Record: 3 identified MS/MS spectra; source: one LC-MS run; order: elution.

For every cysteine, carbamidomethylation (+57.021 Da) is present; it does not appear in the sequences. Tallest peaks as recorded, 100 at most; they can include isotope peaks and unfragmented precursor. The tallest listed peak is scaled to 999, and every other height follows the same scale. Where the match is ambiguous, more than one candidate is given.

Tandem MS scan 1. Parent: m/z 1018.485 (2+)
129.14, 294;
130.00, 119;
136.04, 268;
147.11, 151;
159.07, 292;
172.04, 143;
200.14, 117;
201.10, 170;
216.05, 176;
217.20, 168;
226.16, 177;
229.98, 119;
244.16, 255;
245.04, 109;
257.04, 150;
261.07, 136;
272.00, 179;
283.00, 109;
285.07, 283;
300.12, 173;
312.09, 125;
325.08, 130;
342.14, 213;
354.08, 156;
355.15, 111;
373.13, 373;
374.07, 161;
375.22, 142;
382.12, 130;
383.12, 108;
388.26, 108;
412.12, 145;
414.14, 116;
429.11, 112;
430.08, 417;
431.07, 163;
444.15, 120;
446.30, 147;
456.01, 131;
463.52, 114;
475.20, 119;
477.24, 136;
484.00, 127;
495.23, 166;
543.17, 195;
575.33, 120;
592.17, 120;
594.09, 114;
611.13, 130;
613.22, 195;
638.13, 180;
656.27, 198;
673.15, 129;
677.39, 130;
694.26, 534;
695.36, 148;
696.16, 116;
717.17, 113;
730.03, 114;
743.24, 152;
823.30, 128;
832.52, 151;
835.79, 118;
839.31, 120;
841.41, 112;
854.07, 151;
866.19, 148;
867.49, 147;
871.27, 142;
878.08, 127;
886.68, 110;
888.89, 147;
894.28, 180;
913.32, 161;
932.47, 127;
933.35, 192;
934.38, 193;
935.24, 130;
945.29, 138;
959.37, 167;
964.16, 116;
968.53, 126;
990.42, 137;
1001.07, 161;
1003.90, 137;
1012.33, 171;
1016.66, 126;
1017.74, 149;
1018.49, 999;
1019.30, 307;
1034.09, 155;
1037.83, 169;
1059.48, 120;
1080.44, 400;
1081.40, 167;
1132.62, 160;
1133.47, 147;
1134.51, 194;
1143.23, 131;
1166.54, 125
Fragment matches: 147.11 is y1 +K; 694.26 is y6; 823.30 is y7 +E; 894.28 is y8 +A; 1080.44 is y10 +SV; 244.16 is b2 +NE; 430.08 is b3 +W; 543.17 is b4 +L; 743.24 is b6 +EA; 200.14 is y2-H2O; 412.12 is b3-H2O; 839.31 is b7-H2O; 216.05 is a2; 136.04 is imm Y; 159.07 is imm W; 431.07 is b3 isotope; 695.36 is y6 isotope; 1081.40 is y10 isotope
Sequence: NEWLEANVSVAEPYESAK
Posterior probability: 99%
Alternatives: -
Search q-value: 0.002
Residues the ladder does not order: N1-E2, E5-A6, N7-V8, S9-V10, P13-A17

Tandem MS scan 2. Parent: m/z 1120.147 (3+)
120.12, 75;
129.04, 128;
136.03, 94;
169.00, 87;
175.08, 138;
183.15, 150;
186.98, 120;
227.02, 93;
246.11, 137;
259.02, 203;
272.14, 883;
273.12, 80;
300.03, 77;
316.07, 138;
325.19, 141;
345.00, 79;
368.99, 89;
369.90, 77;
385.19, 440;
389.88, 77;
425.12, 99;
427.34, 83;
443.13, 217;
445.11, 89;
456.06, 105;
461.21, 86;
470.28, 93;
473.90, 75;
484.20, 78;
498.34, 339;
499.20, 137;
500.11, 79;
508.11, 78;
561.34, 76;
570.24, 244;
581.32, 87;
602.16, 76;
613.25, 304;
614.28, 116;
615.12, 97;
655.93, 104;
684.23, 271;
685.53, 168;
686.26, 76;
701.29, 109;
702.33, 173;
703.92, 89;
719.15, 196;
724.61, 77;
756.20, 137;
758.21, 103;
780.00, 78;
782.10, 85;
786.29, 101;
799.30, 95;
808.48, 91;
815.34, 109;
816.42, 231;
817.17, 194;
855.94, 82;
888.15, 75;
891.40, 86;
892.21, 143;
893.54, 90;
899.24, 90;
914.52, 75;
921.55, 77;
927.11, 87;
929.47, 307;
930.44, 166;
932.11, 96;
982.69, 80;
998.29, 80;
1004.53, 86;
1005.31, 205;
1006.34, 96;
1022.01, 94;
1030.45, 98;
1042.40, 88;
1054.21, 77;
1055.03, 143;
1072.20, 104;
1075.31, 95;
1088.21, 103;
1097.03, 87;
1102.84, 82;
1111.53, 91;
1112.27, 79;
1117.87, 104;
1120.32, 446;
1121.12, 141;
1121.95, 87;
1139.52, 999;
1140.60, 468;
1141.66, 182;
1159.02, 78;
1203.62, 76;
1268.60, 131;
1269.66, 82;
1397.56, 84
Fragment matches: 272.14 is y2 +PR; 385.19 is y3 +L; 498.34 is y4 +L; 613.25 is y5 +D; 684.23 is y6 +A; 815.34 is y7 +M; 929.47 is y8 +N; 1042.40 is y9 +I; 1139.52 is y10 +P; 1268.60 is y11 +E; 1397.56 is y12 +E; 892.21 is y17++; 389.88 is b5; 461.21 is b6 +A; 719.15 is b9 +GNS; 816.42 is b10 +P; 888.15 is b20++; 1159.02 is b25++; 443.13 is b6-H2O; 701.29 is b9-H2O; 799.30 is b10-NH3; 780.00 is b17-H2O++; 808.48 is b18-H2O++; 175.08 is y1 or b2; 499.20 is y4 isotope; 614.28 is y5 isotope; 930.44 is y8 isotope; 1140.60 is y10 isotope; 1269.66 is y11 isotope
Sequence: SSGGTAGNSPDNEDDDGGAAGEEEPINMADLLPR
Posterior probability: 99%
Alternatives: -
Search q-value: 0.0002
Residues the ladder does not order: S1-T5, G7-S9, D11-G17, G18-A20, G21-E22, P33-R34

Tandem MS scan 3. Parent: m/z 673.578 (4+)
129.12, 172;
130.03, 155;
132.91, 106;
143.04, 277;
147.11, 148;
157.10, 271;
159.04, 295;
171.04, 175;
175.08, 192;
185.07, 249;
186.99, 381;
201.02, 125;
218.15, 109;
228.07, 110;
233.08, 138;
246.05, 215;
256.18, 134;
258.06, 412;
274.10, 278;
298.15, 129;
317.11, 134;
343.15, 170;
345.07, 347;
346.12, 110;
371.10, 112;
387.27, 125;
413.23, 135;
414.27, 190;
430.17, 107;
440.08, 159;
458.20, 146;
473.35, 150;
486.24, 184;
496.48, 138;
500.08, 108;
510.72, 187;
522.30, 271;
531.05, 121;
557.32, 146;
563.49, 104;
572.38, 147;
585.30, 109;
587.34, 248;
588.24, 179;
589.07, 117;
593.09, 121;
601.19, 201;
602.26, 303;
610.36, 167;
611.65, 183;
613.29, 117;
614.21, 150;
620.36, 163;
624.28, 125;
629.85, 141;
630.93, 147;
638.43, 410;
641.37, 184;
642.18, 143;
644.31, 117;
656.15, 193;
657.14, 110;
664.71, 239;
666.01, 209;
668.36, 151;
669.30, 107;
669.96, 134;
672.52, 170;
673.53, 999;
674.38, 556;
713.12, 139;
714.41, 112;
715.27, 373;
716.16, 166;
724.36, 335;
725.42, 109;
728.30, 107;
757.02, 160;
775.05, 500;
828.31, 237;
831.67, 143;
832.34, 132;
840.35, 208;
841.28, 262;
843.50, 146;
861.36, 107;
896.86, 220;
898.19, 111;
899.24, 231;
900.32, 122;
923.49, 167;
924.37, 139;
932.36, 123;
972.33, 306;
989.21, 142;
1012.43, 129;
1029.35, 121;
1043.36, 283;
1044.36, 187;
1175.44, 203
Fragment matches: 147.11 is y1 +K; 218.15 is y2 +A; 317.11 is y3 +V; 473.35 is y5 +GV; 610.36 is y6 +H; 972.33 is y9 +SCD; 1043.36 is y10 +A; 724.36 is y14++; 775.05 is y15++ +T; 840.35 is y16++ +M; 896.86 is y17++ +L; 932.36 is y18++ +A; 989.21 is y19++ +I; 186.99 is b2 +GE; 258.06 is b3 +A; 371.10 is b4 +I; 531.05 is b5 +C; 644.31 is b6 +L; 715.27 is b7 +A; 828.31 is b8 +I; 1012.43 is b10 +AL; 201.02 is y2-NH3; 159.04 is y3++ or a2; 716.16 is b7 isotope; 1044.36 is y10 isotope
Sequence: GEAICLAIALMTTATMASCDHGVVAK
Posterior probability: 99%
Alternatives: -
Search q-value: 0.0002
Residues the ladder does not order: G1-E2, T13-M16, S18-D20, G22-V23

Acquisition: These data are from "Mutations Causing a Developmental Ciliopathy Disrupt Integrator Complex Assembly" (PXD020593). Organisms in this study: Drosophila melanogaster and Homo sapiens. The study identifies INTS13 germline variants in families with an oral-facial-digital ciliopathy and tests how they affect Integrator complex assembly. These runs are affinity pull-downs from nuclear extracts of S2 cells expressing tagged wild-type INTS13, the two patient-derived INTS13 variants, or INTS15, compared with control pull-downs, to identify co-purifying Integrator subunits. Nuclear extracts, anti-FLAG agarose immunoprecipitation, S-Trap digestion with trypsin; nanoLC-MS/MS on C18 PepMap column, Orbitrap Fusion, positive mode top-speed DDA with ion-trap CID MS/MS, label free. The protease here was trypsin. Instrument for these spectra: Orbitrap Fusion. Expect fragment mass errors of up to 0.5 m/z.